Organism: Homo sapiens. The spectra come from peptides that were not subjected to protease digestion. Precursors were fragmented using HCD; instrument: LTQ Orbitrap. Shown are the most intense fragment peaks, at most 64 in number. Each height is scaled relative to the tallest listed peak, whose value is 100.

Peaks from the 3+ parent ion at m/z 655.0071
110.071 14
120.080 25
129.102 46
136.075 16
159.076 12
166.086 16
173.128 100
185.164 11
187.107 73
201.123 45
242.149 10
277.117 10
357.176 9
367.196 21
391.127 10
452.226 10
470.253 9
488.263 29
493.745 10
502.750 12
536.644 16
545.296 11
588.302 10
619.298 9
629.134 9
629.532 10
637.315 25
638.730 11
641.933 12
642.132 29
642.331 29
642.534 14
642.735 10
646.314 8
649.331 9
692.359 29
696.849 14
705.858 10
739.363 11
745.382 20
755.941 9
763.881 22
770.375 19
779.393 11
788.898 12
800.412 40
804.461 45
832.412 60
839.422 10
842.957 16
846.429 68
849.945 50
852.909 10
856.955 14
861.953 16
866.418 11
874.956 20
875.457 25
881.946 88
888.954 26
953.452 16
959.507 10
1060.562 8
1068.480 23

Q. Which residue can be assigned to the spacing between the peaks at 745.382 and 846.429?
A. A residue mass of 101.048, that of threonine (T), matches the observed gap of 101.047.

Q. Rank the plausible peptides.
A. SIVHRYM(+15.99)TITSERSVPA
How sure: very strong, 99%

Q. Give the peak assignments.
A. [(187.107, "y2"), (745.382, "y7"), (846.429, "y8"), (959.507, "y9"), (1060.562, "y10"), (763.881, "y13++"), (832.412, "y14++"), (881.946, "y15++"), (588.302, "y15+++"), (201.123, "b2"), (452.226, "b7++"), (502.750, "b8++"), (839.422, "b14++"), (888.954, "b15++"), (800.412, "y14-CH4SO++"), (849.945, "y15-CH4SO++"), (493.745, "b8-H2O++"), (173.128, "a2"), (649.331, "parent-NH3+++"), (110.071, "H immonium"), (136.075, "Y immonium")]